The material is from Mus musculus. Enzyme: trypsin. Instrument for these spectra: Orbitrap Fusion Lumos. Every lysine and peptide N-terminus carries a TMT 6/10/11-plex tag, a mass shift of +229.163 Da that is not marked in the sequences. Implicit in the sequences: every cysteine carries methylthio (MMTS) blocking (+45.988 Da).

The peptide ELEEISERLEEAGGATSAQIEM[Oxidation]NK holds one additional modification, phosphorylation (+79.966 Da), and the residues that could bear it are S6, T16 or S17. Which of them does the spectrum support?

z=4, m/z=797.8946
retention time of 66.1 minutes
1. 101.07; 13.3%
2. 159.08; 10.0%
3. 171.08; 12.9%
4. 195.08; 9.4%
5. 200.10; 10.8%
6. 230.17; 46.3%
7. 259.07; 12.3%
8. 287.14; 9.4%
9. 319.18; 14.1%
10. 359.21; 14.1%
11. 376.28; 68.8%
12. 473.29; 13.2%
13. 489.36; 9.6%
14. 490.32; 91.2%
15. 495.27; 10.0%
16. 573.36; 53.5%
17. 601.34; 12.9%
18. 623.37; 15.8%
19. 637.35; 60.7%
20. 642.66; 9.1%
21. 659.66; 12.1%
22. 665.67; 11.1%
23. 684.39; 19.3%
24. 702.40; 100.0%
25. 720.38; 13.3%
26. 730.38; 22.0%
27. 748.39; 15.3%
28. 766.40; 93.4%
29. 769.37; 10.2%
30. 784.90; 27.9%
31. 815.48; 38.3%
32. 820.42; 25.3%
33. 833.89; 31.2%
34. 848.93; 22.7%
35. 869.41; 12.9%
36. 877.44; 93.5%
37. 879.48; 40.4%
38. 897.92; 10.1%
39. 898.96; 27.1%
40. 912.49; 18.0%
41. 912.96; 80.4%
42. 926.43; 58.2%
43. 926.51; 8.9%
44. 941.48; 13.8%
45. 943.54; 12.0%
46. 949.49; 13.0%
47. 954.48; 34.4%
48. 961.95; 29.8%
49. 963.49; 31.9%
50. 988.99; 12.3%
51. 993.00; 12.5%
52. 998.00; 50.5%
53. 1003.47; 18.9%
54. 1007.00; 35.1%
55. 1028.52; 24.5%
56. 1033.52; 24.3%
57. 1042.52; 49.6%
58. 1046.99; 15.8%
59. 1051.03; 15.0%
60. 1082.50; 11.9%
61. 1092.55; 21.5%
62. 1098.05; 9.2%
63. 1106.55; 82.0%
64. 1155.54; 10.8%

The ions b11^2 at 833.89, b14^2 at 926.43 and b15^2 at 961.95 fit S6 and not T16. b11^2 at 833.89, b14^2 at 926.43 and b15^2 at 961.95 will fit S6 but will not fit S17. The modification is placed on S6, which gives ELEEIS[Phospho]ERLEEAGGATSAQIEM[Oxidation]NK.

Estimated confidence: firm
Fragment annotation: 376.28 = y1 +K, 490.32 = y2 +N, 637.35 = y3 +M[Oxidation], 319.18 = y3^2, 766.40 = y4 +E, 879.48 = y5 +I, 359.21 = b1 +E, 601.34 = b3 +LE, 730.38 = b4 +E, 769.37 = b10^2, 833.89 = b11^2 +E, 869.41 = b12^2 +A, 897.92 = b13^2 +G, 926.43 = b14^2 +G, 961.95 = b15^2 +A, 1155.54 = b19^2, 473.29 = y2-NH3, 573.36 = y3-CH4SO, 702.40 = y4-CH4SO, 748.39 = y4-H2O, 815.48 = y5-CH4SO, 943.54 = y6-CH4SO, 495.27 = y6-H2O^2, 912.49 = b6-H3PO4, 720.38 = b10-H3PO4^2, 784.90 = b11-H3PO4^2, 820.42 = b12-H3PO4^2, 848.93 = b13-H3PO4^2, 877.44 = b14-H3PO4^2, 912.96 = b15-H3PO4^2, 963.49 = b16-H3PO4^2, 1003.47 = b16-H2O^2, 1007.00 = b17-H3PO4^2, 1046.99 = b17-H2O^2, 1042.52 = b18-H3PO4^2, 1082.50 = b18-H2O^2, 1106.55 = b19-H3PO4^2, 159.08 = internal-SA, 200.10 = internal-AQ, 287.14 = internal-SAQ, 101.07 = Imm-Q, 230.17 = whole tag